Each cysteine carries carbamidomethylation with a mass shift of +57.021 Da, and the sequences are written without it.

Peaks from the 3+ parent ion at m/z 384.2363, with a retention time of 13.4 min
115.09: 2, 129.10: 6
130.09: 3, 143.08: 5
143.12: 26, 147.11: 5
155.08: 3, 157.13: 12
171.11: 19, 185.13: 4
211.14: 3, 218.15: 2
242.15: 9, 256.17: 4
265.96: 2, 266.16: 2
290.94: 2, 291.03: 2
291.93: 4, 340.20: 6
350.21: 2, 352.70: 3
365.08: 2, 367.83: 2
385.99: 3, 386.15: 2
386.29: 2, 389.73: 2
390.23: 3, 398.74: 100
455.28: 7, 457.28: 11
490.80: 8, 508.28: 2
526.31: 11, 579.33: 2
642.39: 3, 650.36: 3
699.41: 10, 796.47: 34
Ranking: {"VAALPGGKPAAAK": "99%"}
Precursor mass error: +0.1 ppm
Matched intensity: 88%
Neutral mass: 1149.687 Da
Residues whose order the peaks leave open: G7-K8, P9-A11
Ion assignments: internal AA-28 (115.09), y(1)-18 (129.10), y(1)-17 (130.09), internal AA (143.08), a(2) (143.12), y(1) (147.11), internal PG (155.08), internal AL-28 (157.13), b(2) (171.11), internal AL (185.13), internal LP (211.14), y(2) (218.15), b(3) (242.15), internal AAL (256.17), internal PGGK (340.20), y(8)(2+) (350.21), y(9)(2+) (398.74), y(10)(2+) (455.28), y(5) (457.28), y(11)(2+) (490.80), y(12)(2+) (526.31), y(7) (642.39), y(8) (699.41), y(9) (796.47)

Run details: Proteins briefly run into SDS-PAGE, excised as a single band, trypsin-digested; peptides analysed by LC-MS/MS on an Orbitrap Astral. The sample: material: biological traces on historical clothing; extract: SDS-PAGE single band, trypsin digest. The protein sample was treated with trypsin for digestion. Instrument | Orbitrap Astral.